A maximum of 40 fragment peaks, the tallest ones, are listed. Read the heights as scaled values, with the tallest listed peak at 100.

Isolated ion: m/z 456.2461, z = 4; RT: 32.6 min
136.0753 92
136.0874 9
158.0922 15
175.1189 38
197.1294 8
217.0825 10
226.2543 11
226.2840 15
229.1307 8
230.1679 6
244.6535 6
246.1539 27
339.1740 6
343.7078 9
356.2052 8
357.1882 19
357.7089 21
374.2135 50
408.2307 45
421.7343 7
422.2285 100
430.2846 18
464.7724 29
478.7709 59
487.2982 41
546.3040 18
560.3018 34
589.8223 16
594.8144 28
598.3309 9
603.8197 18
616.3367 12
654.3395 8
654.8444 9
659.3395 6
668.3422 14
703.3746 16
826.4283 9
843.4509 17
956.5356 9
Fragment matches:
| m/z | ion |
|---|---|
| 136.0753 | immonium Y |
| 158.0922 | y1-NH3 |
| 175.1189 | y1 |
| 217.0825 | int SE |
| 229.1307 | y2-NH3 |
| 230.1679 | intact tag |
| 246.1539 | y2 |
| 356.2052 | y3-H2O |
| 357.1882 | y3-NH3 |
| 357.7089 | b4++ |
| 374.2135 | y3 |
| 422.2285 | b5++ |
| 478.7709 | b6++ |
| 487.2982 | y4 |
| 560.3018 | b7++ |
| 594.8144 | b8-H2O++ |
| 598.3309 | y5-H2O |
| 603.8197 | b8++ |
| 616.3367 | y5 |
| 659.3395 | b9-H2O++ |
| 668.3422 | b9++ |
| 703.3746 | y6 |
| 826.4283 | b5-NH3 |
| 843.4509 | b5 |
| 956.5356 | b6 |
Proposed sequence: (+229.16)-ARQEELYSELQAR [99%]
PTMs: a TMT 6/10/11-plex tag on the N-terminus
Error: -1.7 ppm
Cleavages seen: 9 of 12
Protein: Plectin (PLEC, Q15149)
Residues: 3356-3368
Organism: Homo sapiens
Measured neutral mass: 1820.955 Da

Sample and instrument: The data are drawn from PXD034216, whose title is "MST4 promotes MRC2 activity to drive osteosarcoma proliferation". The biological material was derived from Homo sapiens. Experimental condition: strain: SaOS-2; material: osteosarcoma cells; tmt mix: MST4 overexpression and empty vector control, three replicates each. Digestion: trypsin. Fragmentation: HCD; instrument: Orbitrap Fusion.